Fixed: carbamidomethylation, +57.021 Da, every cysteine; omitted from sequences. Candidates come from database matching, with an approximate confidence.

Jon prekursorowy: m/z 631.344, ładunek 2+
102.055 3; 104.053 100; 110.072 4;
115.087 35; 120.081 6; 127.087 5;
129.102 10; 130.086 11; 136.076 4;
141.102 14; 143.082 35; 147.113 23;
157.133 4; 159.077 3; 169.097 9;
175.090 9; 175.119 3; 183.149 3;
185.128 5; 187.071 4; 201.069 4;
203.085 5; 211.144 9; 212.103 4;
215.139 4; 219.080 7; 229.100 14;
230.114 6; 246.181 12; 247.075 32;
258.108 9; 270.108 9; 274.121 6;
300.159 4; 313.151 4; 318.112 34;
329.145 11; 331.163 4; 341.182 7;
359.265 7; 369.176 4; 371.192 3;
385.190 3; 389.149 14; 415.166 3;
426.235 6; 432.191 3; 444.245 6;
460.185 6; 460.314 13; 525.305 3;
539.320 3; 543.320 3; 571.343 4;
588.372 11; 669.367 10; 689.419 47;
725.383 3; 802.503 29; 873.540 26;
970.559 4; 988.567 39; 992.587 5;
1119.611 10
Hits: {"AAMDALTQTLVK": "99%"}
Molecular formula: C54H96N14O18S
Calculated monoisotopic mass: 1260.6748 Da
Share of listed intensity explained: 78%
Source protein: Peptidase, M20 (Glutamate carboxypeptidase) family (MXAN_0543, Q1DEW1)
Protein positions: 406-417
Labelled peaks: 104.053 (immonium M) | 115.087 (a_2) | 129.102 (y_1-H2O) | 130.086 (y_1-NH3) | 143.082 (b_2) | 147.113 (y_1) | 157.133 (int AL-CO) | 159.077 (int DA-CO) | 175.090 (int AM-CO) | 185.128 (int AL) | 187.071 (int DA) | 203.085 (int AM) | 212.103 (int TQ-H2O) | 215.139 (int LT) | 219.080 (int MD-CO) | 230.114 (int TQ) | 246.181 (y_2) | 247.075 (int MD) | 274.121 (b_3) | 313.151 (int TQT-H2O) | 318.112 (int AMD) | 331.163 (int TQT) | 359.265 (y_3) | 389.149 (b_4) | 432.191 (a_5) | 444.245 (int LTQT) | 460.185 (b_5) | 460.314 (y_4) | 571.343 (y_5-NH3) | 588.372 (y_5) | 689.419 (y_6) | 802.503 (y_7) | 873.540 (y_8) | 970.559 (y_9-H2O) | 988.567 (y_9) | 1119.611 (y_10)

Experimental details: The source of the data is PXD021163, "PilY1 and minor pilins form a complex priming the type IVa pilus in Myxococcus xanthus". Species sampled: Myxococcus xanthus DK 1622. Sample details: strain: DK1622 derivative. The digestion used trypsin. The mass spectrometer used for acquisition was Q Exactive.